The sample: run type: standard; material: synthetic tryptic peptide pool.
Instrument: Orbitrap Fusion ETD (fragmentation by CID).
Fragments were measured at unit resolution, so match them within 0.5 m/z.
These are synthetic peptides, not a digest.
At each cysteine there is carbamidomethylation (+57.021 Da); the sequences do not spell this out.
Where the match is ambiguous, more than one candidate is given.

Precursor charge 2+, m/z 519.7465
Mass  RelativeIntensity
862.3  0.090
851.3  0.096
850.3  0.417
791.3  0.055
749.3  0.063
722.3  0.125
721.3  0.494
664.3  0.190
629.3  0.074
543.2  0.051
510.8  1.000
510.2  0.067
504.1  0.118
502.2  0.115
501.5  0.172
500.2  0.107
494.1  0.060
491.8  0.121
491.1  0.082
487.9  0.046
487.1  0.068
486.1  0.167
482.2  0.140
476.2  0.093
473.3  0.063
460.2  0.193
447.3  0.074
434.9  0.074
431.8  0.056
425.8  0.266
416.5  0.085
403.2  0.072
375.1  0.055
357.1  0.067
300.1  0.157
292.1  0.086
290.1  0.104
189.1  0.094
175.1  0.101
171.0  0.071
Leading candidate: STEGFGGLDR
P(correct): 99%
Monoisotopic mass: 1037.4778 Da; Matched intensity: 70%; Backbone bonds with an ion: 8 of 9; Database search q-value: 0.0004; Neutral mass: 1037.478 Da; Termini: one end was not made by the enzyme; Order not shown by the fragments: F5-G6
Marked peaks:
y(1): 175.1
y(3): 403.2
y(4): 460.2
y(6): 664.3
y(7): 721.3
y(8): 850.3
y(8)++: 425.8
y(9)++: 476.2
b(2): 189.1
b(4): 375.1
b(8): 749.3
y(5)-NH3: 500.2
b(2)-H2O: 171.0
b(3)-H2O: 300.1
b(4)-H2O: 357.1
b(5)-H2O: 504.1
a(5): 494.1
y(2) or a(3): 290.1
precursor-H2O++: 510.8
y(7) iso1: 722.3
y(8) iso1: 851.3